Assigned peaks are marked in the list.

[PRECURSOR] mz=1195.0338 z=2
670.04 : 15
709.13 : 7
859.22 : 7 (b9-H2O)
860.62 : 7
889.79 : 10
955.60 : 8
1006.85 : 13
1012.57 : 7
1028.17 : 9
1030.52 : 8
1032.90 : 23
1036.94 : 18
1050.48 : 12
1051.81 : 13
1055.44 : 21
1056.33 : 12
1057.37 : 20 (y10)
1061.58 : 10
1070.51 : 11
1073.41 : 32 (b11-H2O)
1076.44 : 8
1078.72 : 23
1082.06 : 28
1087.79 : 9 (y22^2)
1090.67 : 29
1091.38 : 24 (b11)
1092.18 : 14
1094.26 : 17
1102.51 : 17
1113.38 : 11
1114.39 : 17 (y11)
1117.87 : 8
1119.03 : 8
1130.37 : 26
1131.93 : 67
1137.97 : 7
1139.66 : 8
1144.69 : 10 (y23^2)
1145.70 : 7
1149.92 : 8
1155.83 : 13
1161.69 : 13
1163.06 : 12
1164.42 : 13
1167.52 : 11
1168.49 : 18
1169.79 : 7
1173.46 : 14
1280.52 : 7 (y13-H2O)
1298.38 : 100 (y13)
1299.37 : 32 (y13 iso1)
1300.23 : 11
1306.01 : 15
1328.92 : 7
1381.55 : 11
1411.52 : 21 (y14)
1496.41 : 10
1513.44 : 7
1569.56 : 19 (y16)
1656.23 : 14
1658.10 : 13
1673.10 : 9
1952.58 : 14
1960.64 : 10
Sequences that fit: {"TLSQSSESGTLPSGPPGHTMEVSC": "good"}
PTMs: none; Molecular formula: C97H157N27O39S2; Intensity explained: 29%; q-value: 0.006; Stretches of unproven order: S3-S8, G9-T10, P12-S13, P15-C24

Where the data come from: Enzymatic digestion was performed using trypsin. Fragmentation technique: CID. Fragment masses are of low resolution, good to about 0.5 m/z.